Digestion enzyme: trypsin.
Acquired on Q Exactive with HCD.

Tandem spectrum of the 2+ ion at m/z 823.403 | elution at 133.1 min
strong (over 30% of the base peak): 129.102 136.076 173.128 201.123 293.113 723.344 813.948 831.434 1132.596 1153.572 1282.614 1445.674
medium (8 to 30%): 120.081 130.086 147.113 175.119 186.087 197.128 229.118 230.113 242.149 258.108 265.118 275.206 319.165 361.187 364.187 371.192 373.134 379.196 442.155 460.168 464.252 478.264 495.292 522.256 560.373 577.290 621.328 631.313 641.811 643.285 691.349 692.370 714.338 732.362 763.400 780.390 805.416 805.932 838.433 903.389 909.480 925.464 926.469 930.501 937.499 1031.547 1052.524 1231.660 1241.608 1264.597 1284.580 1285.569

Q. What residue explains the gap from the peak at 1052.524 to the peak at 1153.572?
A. The residue mass of threonine (T) is 101.048, which matches the gap of 101.048.

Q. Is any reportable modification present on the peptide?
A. No.

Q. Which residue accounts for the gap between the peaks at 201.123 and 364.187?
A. Gap: 163.064 | Match: tyrosine (Y) | Residue mass: 163.063

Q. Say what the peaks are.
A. y1 +K 147.113 | y2 +K 275.206 | y5 +TAL 560.373 | y8 +DFD 937.499 | y9 +D 1052.524 | y10 +T 1153.572 | y10 2+ 577.290 | y11 +E 1282.614 | y11 2+ 641.811 | y12 +Y 1445.674 | y12 2+ 723.344 | b2 +SL 201.123 | b3 +Y 364.187 | y1-H2O 129.102 | y1-NH3 130.086 | y11-H2O 1264.597 | y12-H2O 2+ 714.338 | a2 173.128 | int YE-CO 265.118 | int YE 293.113 | Imm-F 120.081 | Imm-Y 136.076

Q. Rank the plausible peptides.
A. SLYETDDFDTALKK (near certain, 99%)

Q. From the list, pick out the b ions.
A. b2 and b3.

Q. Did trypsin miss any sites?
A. 1, located after K13.

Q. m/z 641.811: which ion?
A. For m/z 641.811, the assignment is y11 2+: the last 11 residues (ETDDFDTALKK), charge 2+.

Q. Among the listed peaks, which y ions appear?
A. y1, y2, y5, y8, y9, y10, y11 and y12.